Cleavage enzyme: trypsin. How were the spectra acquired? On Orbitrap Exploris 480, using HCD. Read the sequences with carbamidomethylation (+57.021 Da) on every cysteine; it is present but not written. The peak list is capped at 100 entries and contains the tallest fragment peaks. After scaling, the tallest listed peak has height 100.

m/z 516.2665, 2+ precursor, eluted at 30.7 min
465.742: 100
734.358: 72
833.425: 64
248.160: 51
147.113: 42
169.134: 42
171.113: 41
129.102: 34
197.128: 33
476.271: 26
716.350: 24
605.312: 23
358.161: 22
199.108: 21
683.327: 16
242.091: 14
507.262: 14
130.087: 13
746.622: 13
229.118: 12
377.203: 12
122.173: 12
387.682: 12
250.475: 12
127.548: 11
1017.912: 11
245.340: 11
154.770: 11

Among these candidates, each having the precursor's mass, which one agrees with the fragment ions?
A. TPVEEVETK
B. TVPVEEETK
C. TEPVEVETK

A
Matching the b and y ions to the spectrum gives 9 for A, 5 for B and 6 for C.

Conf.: 99%
What each peak is: 147.113 = y1, 248.160 = y2, 377.203 = y3, 476.271 = y4, 605.312 = y5, 734.358 = y6, 833.425 = y7, 465.742 = y8^2, 199.108 = b2, 129.102 = y1-18, 130.087 = y1-17, 716.350 = y6-18, 171.113 = a2, 507.262 = precursor-18^2, 169.134 = internal PV-28, 197.128 = internal PV, 229.118 = internal VE, 358.161 = internal VEE, 683.327 = internal PVEEVE